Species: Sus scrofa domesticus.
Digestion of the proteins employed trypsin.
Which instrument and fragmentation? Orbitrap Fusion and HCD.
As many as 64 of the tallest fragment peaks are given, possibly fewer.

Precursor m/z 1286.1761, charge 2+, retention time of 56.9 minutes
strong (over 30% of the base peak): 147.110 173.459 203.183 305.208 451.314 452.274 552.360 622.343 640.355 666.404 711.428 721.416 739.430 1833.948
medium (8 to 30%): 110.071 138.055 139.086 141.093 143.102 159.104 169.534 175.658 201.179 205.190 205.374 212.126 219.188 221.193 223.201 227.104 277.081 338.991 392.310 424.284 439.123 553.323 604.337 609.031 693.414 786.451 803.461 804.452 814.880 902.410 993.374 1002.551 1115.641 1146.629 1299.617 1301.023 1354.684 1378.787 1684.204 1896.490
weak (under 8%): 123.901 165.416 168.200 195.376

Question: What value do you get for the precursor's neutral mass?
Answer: A neutral mass of 2570.338 Da follows from (m/z − 1.00728) × 2.

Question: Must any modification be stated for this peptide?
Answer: Yes, it bears an iTRAQ 8-plex tag on the N-terminus and an iTRAQ 8-plex tag on K18.

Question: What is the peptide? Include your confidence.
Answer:
  [iTRAQ8plex]-FTSVPDSMGMVLAQHNTK[iTRAQ8plex] | 99%

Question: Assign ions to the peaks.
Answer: 110.071 = H immonium | 305.208 = cleaved tag | 424.284 = a1 | 451.314 = y1 | 452.274 = b1 | 552.360 = y2 | 553.323 = b2 | 622.343 = b3-18 | 640.355 = b3 | 666.404 = y3 | 711.428 = a4 | 721.416 = b4-18 | 739.430 = b4 | 803.461 = y4 | 1002.551 = y6 | 1115.641 = y7

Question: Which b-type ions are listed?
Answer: b1, b2, b3 and b4.

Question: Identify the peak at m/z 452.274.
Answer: The peak at m/z 452.274 is b1: the first residue (F), charge 1+.